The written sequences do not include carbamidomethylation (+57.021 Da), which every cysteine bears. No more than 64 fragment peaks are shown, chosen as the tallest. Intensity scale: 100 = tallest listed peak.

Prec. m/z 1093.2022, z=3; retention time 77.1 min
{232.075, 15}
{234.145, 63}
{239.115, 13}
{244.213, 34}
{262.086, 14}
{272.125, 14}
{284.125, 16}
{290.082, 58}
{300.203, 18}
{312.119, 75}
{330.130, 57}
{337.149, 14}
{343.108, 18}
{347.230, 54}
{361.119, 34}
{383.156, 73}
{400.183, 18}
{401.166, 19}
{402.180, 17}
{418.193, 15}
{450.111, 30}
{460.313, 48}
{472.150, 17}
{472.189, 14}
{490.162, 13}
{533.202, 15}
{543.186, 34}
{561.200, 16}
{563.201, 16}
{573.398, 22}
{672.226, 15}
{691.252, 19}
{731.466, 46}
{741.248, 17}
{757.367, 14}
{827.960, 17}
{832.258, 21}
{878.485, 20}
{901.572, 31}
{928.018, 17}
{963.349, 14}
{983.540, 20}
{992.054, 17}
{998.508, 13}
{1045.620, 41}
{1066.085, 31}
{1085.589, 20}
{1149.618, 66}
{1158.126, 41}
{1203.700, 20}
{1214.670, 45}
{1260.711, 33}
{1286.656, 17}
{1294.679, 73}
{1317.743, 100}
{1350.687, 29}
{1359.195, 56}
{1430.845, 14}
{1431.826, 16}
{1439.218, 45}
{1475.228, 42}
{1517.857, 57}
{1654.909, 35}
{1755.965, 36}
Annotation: y2 at 234.145, y3 at 347.230, y4 at 460.313, y5 at 573.398, y7 at 731.466, y9 at 901.572, y11 at 1045.620, y13 at 1203.700, y14 at 1260.711, y15 at 1317.743, y17 at 1517.857, y18 at 1654.909, y18++ at 827.960, y19 at 1755.965, y19++ at 878.485, y20++ at 928.018, y21++ at 992.054, y24++ at 1158.126, y25++ at 1214.670, y26++ at 1294.679, y27++ at 1359.195, y28++ at 1439.218, b3 at 330.130, b4 at 401.166, b5 at 561.200, b8 at 963.349, y21-NH3++ at 983.540, y23-NH3++ at 1085.589, y24-NH3++ at 1149.618, y27-NH3++ at 1350.687, b3-H2O at 312.119, b4-H2O at 383.156, b5-H2O at 543.186, b6-H2O at 672.226, b7-H2O at 832.258, a5 at 533.202, internal AC at 232.075, internal TH at 239.115, internal CE-CO at 262.086, internal AEA at 272.125, internal CE at 290.082, internal EAC-H2O at 343.108, internal EAC at 361.119, internal CLQ at 402.180, internal CEC at 450.111, internal EACE at 490.162
Peptide candidates:
  EAEACECLQGFQVTHSLGGGTGSGLGTLLLSK | firm
Bonds covered: 21 of 31
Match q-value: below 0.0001
Source protein: Tubulin beta chain (EHI_049920, C4LUJ0)
Position in protein: 122-153
Organism: Entamoeba histolytica
Measured neutral mass: 3276.585 Da
Stretches of unproven order: E1-E3, Q9-F11, S16-L17, G20-T21, G22-S23, G24-L25, G26-T27, S31-K32

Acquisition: The sample derives from Entamoeba histolytica HM-1:IMSS. Conditions of this sample: strain: HM-1:IMSS; material: trophozoites; genotype: HA-EhRacM overexpression; treatment: DSP crosslinking; medium: BIS medium; extract: anti-HA co-immunoprecipitation eluate. Cleaved with trypsin. Spectra from Orbitrap Fusion Lumos.